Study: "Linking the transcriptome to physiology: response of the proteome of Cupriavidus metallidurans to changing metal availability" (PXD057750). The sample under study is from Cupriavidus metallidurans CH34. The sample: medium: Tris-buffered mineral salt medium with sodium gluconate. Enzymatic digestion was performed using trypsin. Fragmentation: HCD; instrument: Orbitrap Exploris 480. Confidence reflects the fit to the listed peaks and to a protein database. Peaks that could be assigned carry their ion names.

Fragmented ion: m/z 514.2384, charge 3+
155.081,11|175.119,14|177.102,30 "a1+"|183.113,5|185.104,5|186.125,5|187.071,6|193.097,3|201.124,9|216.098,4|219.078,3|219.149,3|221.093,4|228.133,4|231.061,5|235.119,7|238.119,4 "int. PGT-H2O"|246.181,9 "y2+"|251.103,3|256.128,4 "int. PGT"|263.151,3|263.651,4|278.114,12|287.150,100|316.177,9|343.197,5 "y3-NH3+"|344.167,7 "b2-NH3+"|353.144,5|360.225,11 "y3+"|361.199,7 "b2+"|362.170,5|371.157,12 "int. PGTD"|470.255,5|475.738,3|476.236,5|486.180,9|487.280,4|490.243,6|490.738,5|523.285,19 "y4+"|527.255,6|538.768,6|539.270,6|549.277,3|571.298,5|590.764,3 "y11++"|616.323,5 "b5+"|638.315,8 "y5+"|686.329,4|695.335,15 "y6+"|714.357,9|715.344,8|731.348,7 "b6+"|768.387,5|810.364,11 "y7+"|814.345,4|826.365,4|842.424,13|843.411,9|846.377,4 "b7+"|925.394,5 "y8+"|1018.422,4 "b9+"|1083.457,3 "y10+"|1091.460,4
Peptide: (+57.02)-FRPGTDDGDYNVK, 70%
Precursor neutral mass: 1539.693 Da